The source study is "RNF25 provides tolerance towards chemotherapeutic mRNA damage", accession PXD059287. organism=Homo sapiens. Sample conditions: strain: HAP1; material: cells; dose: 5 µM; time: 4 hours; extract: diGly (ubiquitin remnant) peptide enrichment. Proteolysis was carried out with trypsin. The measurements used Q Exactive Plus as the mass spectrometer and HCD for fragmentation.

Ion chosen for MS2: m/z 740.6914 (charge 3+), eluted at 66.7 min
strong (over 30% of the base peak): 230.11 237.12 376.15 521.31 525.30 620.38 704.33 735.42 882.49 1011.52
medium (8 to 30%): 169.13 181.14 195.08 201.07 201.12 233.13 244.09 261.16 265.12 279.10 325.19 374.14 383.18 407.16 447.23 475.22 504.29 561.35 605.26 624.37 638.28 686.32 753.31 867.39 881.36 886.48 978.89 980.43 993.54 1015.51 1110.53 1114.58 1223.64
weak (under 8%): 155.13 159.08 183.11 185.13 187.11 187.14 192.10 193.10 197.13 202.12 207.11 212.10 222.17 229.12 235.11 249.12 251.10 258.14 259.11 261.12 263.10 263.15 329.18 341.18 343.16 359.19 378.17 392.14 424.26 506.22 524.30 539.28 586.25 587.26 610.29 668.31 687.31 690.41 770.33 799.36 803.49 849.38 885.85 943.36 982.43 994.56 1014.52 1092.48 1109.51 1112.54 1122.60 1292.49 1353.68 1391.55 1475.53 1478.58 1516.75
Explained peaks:
- y5, 521.31
- y6, 620.38
- b2, 230.11
- y9, 1011.52
- internal-PYD, 376.15
- y8, 882.49
- y7, 735.42
- b6, 704.33
- internal-PYDV, 475.22
- internal-PYDVYD, 753.31
- y5++, 261.16
- prec++, 1110.53
- internal-PYDVY, 638.28
- b6-H2O, 686.32
- y3, 325.19
- internal-YDQ, 407.16
- b7, 867.39
- y5-NH3, 504.29
- y1, 181.14
- b5, 605.26
- internal-EFD-H2O, 374.14
- internal-YDV, 378.17
- b5-H2O, 587.26
- a2, 202.12
- b6-NH3, 687.31
- internal-VYDQ, 506.22
- internal-PVGS, 341.18
- y4, 424.26
- b8, 982.43
- b7-H2O, 849.38
- y13, 1516.75
- b2-H2O, 212.10
- internal-EFD, 392.14
- y12, 1353.68
- internal-DQV, 343.16
Proposed peptide: TQPYDVYDQVEFDVPVGSR(+6)
Confidence in the match: very strong, 99%
Elemental formula: C93[13C]6H144N24O34 | Theoretical neutral mass: 2219.0478 Da | Bond coverage: 13 of 18 | Organism: Homo sapiens | Order taken from the database: T1-Q2, P3-D5, Q9-V10, G17-S18